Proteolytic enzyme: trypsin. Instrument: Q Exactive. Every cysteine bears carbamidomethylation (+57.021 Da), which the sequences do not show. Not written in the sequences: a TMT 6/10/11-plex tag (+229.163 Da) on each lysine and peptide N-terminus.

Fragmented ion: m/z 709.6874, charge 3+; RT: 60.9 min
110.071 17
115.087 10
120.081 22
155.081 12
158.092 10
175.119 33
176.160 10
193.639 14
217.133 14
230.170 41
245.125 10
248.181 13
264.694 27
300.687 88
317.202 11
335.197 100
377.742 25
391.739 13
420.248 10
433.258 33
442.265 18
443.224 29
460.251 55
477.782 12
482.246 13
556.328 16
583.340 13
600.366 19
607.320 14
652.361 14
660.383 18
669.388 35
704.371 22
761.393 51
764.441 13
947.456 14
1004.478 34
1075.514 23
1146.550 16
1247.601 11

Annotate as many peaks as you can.
* 175.119 = y1 +R
* 460.251 = y4 +PTS
* 607.320 = y5 +F
* 704.371 = y6 +P
* 761.393 = y7 +G
* 947.456 = y9 +GE
* 1004.478 = y10 +G
* 1075.514 = y11 +A
* 1146.550 = y12 +A
* 1247.601 = y13 +T
* 193.639 = b1 2+ +R
* 600.366 = b3 +VD
* 300.687 = b3 2+
* 158.092 = y1-NH3
* 245.125 = y2-NH3
* 443.224 = y4-NH3
* 583.340 = b3-NH3
* 669.388 = b4-H3PO4
* 335.197 = b4-H3PO4 2+
* 391.739 = b5-H3PO4 2+
* 442.265 = b6-H3PO4 2+
* 482.246 = b6-H2O 2+
* 477.782 = b7-H3PO4 2+
* 155.081 = int GP
* 120.081 = immonium F
* 230.170 = tag ion

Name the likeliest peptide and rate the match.
RVDS[+79.9663]ITAAGGEGPFPTSR, very strong, 99%

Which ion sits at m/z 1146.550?
The annotation at m/z 1146.550 is y12, which stands for the last 12 residues (AAGGEGPFPTSR), charge 1+.